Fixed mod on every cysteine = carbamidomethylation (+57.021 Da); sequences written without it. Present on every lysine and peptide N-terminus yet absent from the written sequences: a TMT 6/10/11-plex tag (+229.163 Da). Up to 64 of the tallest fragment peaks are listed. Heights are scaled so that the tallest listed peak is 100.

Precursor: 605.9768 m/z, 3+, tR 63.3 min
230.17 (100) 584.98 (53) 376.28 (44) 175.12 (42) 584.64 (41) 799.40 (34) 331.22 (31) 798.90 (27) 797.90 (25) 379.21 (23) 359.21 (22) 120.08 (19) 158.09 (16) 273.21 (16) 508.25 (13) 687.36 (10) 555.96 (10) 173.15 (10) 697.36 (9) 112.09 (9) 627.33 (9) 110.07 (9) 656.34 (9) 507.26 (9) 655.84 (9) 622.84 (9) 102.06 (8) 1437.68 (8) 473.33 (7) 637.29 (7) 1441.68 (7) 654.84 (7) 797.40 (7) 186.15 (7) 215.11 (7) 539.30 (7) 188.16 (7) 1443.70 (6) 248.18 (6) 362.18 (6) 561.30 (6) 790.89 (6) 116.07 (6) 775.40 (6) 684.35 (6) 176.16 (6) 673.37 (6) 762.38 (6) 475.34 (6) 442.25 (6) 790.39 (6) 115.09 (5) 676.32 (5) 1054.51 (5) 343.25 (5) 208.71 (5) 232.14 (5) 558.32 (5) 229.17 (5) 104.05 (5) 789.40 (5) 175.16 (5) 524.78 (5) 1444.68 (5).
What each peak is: cleaved tag (230.17); p-CH4SO^3+i (584.98); y1 (175.12); p-CH4SO^3 (584.64); a1 (331.22); y3 (379.21); b1 (359.21); imm F (120.08); y1-NH3 (158.09); y4 (508.25); imm R-NH3 (112.09); b4-CH4SO (627.33); y9^2+i (656.34); y9^2 (655.84); imm E (102.06); y5 (637.29); b7^2 (654.84); y2-NH3 (215.11); y3-NH3 (362.18); b2-CH4SO (442.25); y2 (232.14); imm M (104.05)
Potential peptides:
  EM[+15.9949]ANMKEEFGR (uncertain, 55%)
  EMANM[+15.9949]KEEFGR (uncertain, 45%)
From protein: Myosin-6 (Myh6, Q02566) | Organism: Mus musculus

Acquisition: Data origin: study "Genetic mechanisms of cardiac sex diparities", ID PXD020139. The sample analysed here came from Mus musculus. Conditions of this sample: material: heart; mixed conditions: sexes and strains or genotypes in one TMT set; fraction: 3. Enzyme: trypsin. Acquisition: HCD on Q Exactive HF.